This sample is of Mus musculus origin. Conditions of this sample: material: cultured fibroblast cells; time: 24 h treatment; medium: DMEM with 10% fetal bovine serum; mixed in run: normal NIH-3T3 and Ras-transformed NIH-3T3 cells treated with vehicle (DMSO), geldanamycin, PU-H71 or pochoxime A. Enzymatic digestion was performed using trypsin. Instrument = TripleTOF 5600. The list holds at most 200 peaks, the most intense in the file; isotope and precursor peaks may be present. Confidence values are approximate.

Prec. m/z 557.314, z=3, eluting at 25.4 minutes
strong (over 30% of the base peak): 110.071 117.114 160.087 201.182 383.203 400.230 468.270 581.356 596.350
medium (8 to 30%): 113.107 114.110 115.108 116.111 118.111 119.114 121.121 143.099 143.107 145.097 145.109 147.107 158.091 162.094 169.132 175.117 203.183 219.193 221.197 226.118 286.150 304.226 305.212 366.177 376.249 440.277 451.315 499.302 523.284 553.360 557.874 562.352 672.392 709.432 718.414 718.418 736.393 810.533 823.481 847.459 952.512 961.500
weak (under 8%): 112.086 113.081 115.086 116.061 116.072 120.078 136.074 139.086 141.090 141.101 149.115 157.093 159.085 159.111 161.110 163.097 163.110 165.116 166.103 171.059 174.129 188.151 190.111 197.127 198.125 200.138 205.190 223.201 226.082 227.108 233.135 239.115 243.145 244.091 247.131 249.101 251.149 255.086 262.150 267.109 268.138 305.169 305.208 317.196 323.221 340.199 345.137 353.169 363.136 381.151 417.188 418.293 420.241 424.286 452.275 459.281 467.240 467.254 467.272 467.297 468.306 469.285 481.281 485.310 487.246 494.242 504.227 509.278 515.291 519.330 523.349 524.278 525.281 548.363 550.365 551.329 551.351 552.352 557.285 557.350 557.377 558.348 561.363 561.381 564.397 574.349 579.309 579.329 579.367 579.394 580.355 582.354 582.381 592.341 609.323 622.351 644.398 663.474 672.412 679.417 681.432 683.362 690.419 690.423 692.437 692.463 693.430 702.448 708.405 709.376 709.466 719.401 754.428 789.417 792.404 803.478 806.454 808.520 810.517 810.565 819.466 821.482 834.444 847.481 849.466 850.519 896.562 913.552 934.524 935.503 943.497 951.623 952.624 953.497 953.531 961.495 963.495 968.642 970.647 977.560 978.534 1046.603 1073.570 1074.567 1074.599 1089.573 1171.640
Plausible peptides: {"(itraq8)-YLHENLPVPQR": 0.99}
Calculated monoisotopic mass: 1668.9254 Da; Neutral mass: 1668.920 Da
Ions assigned: y5 = 596.350; H immonium = 110.071; b1 = 468.270; b2 = 581.356; y3-NH3 = 383.203; reporter ion = 117.114; y3 = 400.230; reporter ion = 113.107; reporter ion = 114.110; reporter ion = 119.114; reporter ion = 118.111; a1 = 440.277; b5 = 961.500; y7 = 823.481; reporter ion = 121.121; a2 = 553.360; y1 = 175.117; intact tag = 305.212; reporter ion = 115.108; reporter ion = 116.111; int(PQ) = 226.118; y8 = 952.512; b4 = 847.459; b3 = 718.418; y6 = 709.432; y2-NH3 = 286.150; int(PV-CO) = 169.132; y1-NH3 = 158.091; y4 = 499.302; b2 M+1 = 582.354; int(HE) = 267.109; b6 = 1074.599; int(PQ-CO) = 198.125; int(HEN) = 381.151; a4 = 819.466; a3 = 690.423; int(PV) = 197.127; y7-NH3 = 806.454; int(HE-CO) = 239.115; b5-H2O = 943.497; Y immonium = 136.074; int(EN) = 244.091; R-NH3 immonium = 112.086; int(LH) = 251.149; int(EN-H2O) = 226.082; y5-NH3 = 579.329; y8-NH3 = 935.503; y8-H2O = 934.524; y9 = 1089.573; b7 = 1171.640